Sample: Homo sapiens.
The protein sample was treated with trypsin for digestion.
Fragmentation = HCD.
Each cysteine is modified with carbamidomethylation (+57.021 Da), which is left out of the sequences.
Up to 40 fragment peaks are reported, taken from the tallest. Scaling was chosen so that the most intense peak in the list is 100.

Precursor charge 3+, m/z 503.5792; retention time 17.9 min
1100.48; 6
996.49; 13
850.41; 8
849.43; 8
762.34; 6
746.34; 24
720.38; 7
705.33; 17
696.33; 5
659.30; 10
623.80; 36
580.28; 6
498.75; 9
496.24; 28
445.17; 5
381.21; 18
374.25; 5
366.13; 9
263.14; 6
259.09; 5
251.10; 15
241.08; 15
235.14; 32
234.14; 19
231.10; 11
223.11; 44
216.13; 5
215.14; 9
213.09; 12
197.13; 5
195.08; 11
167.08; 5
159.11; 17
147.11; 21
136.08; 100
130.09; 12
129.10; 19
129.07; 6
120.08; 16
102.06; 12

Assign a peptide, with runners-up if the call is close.
VYSYFECREKK (confidence 0.99)

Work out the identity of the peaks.
- E immonium, 102.06
- F immonium, 120.08
- y1-H2O, 129.10
- y1-NH3, 130.09
- Y immonium, 136.08
- y1, 147.11
- int. YS-CO, 223.11
- a2, 235.14
- int. YS, 251.10
- b2, 263.14
- y7(2+), 498.75
- y8(2+), 580.28
- y9(2+), 623.80
- y10-H2O(2+), 696.33
- y10(2+), 705.33
- y5, 720.38
- y6, 849.43
- y7, 996.49

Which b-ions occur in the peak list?
b2.

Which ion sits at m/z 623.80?
The ion y9(2+) gives the peak at m/z 623.80; it corresponds to the last 9 residues (SYFECREKK), charge 2+.

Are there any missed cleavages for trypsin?
Yes; the enzyme missed 2, after R8 and K10.

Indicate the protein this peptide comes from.
Nicotinamide phosphoribosyltransferase (NAMPT, P43490), residues 33 to 43.